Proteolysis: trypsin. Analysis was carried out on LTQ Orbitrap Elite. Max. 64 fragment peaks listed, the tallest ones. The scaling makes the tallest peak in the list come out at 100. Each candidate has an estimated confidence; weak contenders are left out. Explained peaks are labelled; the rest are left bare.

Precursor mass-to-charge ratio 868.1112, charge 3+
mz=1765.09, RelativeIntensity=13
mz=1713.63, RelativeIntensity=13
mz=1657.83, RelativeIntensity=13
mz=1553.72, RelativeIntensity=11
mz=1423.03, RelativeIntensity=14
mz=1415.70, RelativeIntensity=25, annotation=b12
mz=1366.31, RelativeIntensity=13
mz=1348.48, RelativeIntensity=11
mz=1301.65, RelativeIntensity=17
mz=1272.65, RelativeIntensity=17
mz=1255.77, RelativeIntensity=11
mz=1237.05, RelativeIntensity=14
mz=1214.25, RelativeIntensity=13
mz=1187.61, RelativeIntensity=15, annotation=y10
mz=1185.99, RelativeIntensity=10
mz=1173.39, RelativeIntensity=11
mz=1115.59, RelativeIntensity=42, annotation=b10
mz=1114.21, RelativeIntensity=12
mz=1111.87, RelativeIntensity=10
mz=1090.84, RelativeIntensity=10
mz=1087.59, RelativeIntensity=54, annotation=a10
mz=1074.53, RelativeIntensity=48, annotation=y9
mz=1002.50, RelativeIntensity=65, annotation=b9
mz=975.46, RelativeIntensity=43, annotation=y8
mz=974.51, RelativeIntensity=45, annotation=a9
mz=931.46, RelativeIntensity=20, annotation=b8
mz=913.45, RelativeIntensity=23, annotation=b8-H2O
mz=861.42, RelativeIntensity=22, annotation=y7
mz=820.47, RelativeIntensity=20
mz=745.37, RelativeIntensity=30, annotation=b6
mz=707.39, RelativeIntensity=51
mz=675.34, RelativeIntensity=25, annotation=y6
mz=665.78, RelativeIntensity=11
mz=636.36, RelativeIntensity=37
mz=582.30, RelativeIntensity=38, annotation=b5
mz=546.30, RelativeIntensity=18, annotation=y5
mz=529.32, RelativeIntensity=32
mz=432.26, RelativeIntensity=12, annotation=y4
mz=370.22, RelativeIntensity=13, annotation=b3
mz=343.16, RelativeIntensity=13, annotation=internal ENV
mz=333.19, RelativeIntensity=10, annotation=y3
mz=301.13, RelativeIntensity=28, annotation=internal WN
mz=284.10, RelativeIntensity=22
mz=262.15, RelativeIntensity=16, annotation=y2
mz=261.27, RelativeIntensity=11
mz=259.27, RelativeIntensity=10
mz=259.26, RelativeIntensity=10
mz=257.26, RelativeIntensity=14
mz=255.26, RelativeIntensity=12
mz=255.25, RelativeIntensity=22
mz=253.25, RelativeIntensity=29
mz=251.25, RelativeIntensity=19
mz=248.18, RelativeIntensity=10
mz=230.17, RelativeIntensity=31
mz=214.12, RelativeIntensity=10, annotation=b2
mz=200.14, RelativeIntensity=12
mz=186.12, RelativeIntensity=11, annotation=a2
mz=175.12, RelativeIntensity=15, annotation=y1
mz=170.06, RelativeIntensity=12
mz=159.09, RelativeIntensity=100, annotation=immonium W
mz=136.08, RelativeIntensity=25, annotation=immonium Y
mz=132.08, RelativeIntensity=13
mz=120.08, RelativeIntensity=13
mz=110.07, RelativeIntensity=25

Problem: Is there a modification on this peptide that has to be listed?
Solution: No modification to report.

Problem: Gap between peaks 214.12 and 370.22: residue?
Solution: A gap of 156.10 fits arginine (R), residue mass 156.10.

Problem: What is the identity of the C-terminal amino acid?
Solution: Residue: arginine (R).

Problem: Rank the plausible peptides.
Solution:
1. NVRPDYVSAIWNIVNWENVASR [99%]

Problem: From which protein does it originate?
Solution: Superoxide dismutase (MGAL_10B019667, A0A8B6BVT6), residues 199 to 220; number of other genes with the same peptide: 1.